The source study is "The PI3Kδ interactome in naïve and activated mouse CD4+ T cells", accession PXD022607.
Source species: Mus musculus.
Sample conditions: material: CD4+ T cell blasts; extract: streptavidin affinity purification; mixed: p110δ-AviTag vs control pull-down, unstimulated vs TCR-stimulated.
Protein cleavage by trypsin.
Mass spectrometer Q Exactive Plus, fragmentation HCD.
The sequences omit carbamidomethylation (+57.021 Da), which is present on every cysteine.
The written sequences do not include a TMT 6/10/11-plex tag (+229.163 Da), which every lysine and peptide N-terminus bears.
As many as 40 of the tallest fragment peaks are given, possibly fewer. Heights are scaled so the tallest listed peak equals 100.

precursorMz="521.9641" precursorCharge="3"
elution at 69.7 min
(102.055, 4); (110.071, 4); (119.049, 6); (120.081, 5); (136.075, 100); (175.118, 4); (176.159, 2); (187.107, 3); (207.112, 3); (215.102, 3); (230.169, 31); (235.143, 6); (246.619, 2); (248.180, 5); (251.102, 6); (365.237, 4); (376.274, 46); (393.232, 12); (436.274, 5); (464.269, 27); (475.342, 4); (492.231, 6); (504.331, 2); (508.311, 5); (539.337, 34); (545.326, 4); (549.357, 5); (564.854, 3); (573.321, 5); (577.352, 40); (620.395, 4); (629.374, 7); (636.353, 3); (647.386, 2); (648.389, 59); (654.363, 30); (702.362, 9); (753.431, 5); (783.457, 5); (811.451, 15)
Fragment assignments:
  376.274 y1 +K
  539.337 y2 +Y
  654.363 y3 +D
  753.431 y4 +V
  393.232 b1 +Y
  464.269 b2 +A
  577.352 b3 +L
  648.389 b4 +A
  811.451 b5 +Y
  636.353 y3-H2O
  365.237 a1
  436.274 a2
  549.357 a3
  620.395 a4
  783.457 a5
  187.107 internal VD-CO
  215.102 internal VD
  136.075 Y immonium
  230.169 tag ion
Candidate: YALAYVDYK
Confidence: 99%
Mods: only the fixed ones; Calculated monoisotopic mass: 1562.8750 Da; Bonds covered: 8 of 8; Source protein: Mitochondrial import receptor subunit TOM34 (Tomm34, Q9CYG7); Organism: Mus musculus